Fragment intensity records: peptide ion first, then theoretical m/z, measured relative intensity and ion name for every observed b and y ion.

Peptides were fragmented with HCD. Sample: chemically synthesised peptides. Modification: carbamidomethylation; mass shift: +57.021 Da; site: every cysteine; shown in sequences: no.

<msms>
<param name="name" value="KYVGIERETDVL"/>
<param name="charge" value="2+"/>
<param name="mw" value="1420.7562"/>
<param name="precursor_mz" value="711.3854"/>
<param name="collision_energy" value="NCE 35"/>
<mass>132.10 231.17 292.17 391.23 447.24 448.26 488.27 538.79 561.34 596.30 645.84 690.38 732.39 846.48 861.43 974.52 975.53 1031.54 1076.57 1130.61 1191.60 1290.67 1293.67</mass>
<ab>11 9 33 28 1 4 1 2 5 60 13 2 14 2 18 11 6 89 1 100 17 2 43</ab>
<assignment>"y1" "y2" "b2" "b3" "y4" "b4" "b8^2" "b9^2" "b5" "b10^2" "b11^2" "b6" "y6" "b7" "y7" "y8" "b8" "y9" "b9" "y10" "b10" "b11" "y11"</assignment>
</msms>

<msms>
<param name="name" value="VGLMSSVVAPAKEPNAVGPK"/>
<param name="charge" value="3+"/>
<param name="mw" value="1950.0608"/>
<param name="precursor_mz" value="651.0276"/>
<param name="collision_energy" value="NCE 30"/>
<mass>147.11 157.10 244.17 270.18 301.19 400.26 401.22 470.27 471.29 505.79 554.31 575.29 589.83 639.36 674.35 682.39 688.90 732.41 775.93 811.43 841.45 897.99 926.50 939.53 1010.56 1107.62 1178.65 1277.72</mass>
<ab>10 24 16 61 26 6 4 3 2 3 54 7 43 31 5 32 16 32 100 14 90 17 59 7 6 73 21 11</ab>
<assignment>"y1" "b2" "y2" "b3" "y3" "y4" "b4" "y9^2" "y5" "y10^2" "y11^2" "b6" "y12^2" "y13^2" "b7" "y7" "y14^2" "y15^2" "y16^2" "y8" "y17^2" "y18^2" "y19^2" "y9" "y10" "y11" "y12" "y13"</assignment>
</msms>

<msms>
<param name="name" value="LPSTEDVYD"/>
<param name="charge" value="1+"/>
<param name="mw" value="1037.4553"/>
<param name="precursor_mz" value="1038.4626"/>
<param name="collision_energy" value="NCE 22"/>
<mass>211.14 399.22 528.27 643.29 741.29 742.36 828.33 905.43 925.38</mass>
<ab>4 3 16 26 4 100 4 60 13</ab>
<assignment>"b2" "b4" "b5" "b6" "y6" "b7" "y7" "b8" "y8"</assignment>
</msms>

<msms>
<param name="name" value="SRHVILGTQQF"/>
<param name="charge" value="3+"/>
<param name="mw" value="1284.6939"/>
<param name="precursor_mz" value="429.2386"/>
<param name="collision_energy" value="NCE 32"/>
<mass>166.09 191.10 240.64 244.14 294.14 297.18 353.72 381.20 382.23 432.76 480.27 496.79 560.81 593.35 706.44 763.46 864.51 992.56</mass>
<ab>83 2 16 9 3 34 28 31 28 20 81 5 1 100 38 31 13 6</ab>
<assignment>"y1" "b3^2" "b4^2" "b2" "y2" "b5^2" "b6^2" "b3" "b7^2" "b8^2" "b4" "b9^2" "b10^2" "b5" "b6" "b7" "b8" "b9"</assignment>
</msms>

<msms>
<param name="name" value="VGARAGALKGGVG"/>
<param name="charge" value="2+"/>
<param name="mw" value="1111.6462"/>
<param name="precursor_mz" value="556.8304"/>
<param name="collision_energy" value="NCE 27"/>
<mass>157.10 175.11 228.13 232.13 289.15 384.24 412.76 417.25 441.27 469.78 478.79 507.30 512.29 519.31 530.33 583.33 601.37 658.39 696.42 729.43 824.51 881.53 938.55 1013.59</mass>
<ab>5 6 1 1 10 7 11 17 30 51 2 6 3 100 4 16 1 3 64 3 30 4 6 2</ab>
<assignment>"b2" "y2" "b3" "y3" "y4" "b4" "b9^2" "y5" "b10^2" "b11^2" "y11^2" "y12^2" "b6" "b12^2" "y6" "b7" "y7" "y8" "b8" "y9" "b9" "b10" "b11" "y12"</assignment>
</msms>

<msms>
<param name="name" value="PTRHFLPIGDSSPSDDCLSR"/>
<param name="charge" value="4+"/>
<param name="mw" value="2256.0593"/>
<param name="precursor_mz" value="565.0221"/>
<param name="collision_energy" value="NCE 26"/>
<mass>175.12 262.15 268.14 320.17 325.65 355.21 375.24 376.71 378.87 407.88 425.24 475.21 481.78 492.27 498.26 510.29 518.72 535.27 567.81 574.94 611.32 639.34 650.29 654.84 703.36 746.88 752.42 765.32 804.39 852.35 861.91 941.92 949.40 962.56 1036.44 1134.61</mass>
<ab>3 13 2 6 3 1 15 27 1 1 12 100 14 4 1 8 4 21 27 1 30 8 21 56 1 4 44 29 4 31 4 3 29 2 1 2</ab>
<assignment>"y1" "y2" "y4^2" "b5^2" "y5^2" "b3" "y3" "b6^2" "b10^3" "b11^3" "b7^2" "y8^2" "b8^2" "b4" "b14^3" "b9^2" "y9^2" "y4" "b10^2" "b16^3" "b11^2" "b5" "y5" "b12^2" "b13^2" "b14^2" "b6" "y6" "b15^2" "y7" "b16^2" "b17^2" "y8" "b8" "y9" "b10"</assignment>
</msms>